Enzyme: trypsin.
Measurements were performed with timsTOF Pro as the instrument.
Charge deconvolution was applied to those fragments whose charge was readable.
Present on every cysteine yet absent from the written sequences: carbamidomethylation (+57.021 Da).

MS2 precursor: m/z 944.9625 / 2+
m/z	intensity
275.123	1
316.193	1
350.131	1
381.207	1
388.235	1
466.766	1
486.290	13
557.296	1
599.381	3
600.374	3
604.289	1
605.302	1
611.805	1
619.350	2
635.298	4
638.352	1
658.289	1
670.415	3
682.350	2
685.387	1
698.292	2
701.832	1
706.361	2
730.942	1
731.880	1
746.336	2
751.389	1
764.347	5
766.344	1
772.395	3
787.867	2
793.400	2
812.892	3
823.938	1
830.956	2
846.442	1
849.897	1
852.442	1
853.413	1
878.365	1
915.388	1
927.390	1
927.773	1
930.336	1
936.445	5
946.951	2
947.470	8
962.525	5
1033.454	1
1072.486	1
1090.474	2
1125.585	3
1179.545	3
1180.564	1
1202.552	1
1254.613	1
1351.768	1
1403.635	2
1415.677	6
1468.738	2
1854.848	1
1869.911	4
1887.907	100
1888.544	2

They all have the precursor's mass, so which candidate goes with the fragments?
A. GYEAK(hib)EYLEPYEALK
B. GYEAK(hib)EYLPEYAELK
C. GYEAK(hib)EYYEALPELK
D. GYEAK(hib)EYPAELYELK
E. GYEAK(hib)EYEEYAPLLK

Candidate C. The b and y ions that match come to 7 for A, 7 for B, 12 for C, 7 for D and 7 for E.

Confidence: good
Marked peaks:
- 350.131: b3
- 486.290: y4
- 599.381: y5
- 635.298: b5
- 670.415: y6
- 746.336: b6-H2O
- 764.347: b6
- 936.445: p-NH3++
- 962.525: y8
- 1090.474: b8
- 1125.585: y9
- 1254.613: y10
- 1403.635: b11
- 1468.738: y11